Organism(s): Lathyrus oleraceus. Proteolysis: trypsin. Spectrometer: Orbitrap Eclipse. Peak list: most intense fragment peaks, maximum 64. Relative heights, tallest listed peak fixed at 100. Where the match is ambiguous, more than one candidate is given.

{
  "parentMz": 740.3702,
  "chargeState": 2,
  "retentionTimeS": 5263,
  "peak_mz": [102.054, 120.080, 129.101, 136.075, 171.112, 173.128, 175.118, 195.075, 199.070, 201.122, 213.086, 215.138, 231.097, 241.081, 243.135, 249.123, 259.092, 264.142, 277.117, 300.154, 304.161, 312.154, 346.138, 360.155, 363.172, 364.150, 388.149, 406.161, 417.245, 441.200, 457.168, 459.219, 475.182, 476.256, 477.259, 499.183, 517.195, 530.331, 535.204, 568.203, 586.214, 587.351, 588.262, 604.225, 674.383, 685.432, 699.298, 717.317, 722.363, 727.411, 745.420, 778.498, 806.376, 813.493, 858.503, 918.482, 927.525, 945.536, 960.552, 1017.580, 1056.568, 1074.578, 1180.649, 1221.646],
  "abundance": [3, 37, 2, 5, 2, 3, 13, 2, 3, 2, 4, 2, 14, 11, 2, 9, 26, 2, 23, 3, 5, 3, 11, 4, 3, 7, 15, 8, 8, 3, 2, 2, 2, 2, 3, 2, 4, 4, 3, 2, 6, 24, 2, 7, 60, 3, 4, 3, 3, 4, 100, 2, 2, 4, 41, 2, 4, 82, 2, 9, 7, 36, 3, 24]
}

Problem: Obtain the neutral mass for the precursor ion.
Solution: M = (m/z − 1.00728) × 2 = 1478.726 Da.

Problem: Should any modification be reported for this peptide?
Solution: No.

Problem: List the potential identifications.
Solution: EEFESLASGLLER [99%]

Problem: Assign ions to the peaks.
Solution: 102.054 [a1], 120.080 [Imm-F], 171.112 [GL internal], 173.128 [SL-CO internal], 175.118 [y1], 201.122 [SL internal], 215.138 [LE-CO internal], 231.097 [a2], 241.081 [b2-H2O], 243.135 [LE internal], 249.123 [EF-CO internal], 259.092 [b2], 277.117 [EF internal], 304.161 [y2], 346.138 [FES-H2O internal], 364.150 [FES internal], 388.149 [b3-H2O], 406.161 [b3], 417.245 [y3], 517.195 [b4-H2O], 530.331 [y4], 535.204 [b4], 587.351 [y5], 604.225 [b5-H2O], 674.383 [y6], 727.411 [y7-H2O], 745.420 [y7], 858.503 [y8], 927.525 [y9-H2O], 945.536 [y9], 1056.568 [y10-H2O], 1074.578 [y10], 1221.646 [y11]

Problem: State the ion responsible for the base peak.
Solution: The signal at m/z 745.420 is annotated y7: the last 7 residues (ASGLLER), charge 1+.

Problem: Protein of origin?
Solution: Heat shock 70 kDa protein 16 (KIW84_020297, A0A9D5B8C7, Pisum sativum), residues 301 to 313; the same sequence is also encoded elsewhere (other genes: 5).

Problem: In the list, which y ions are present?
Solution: y1, y2, y3, y4, y5, y6, y7, y8, y9, y10 and y11.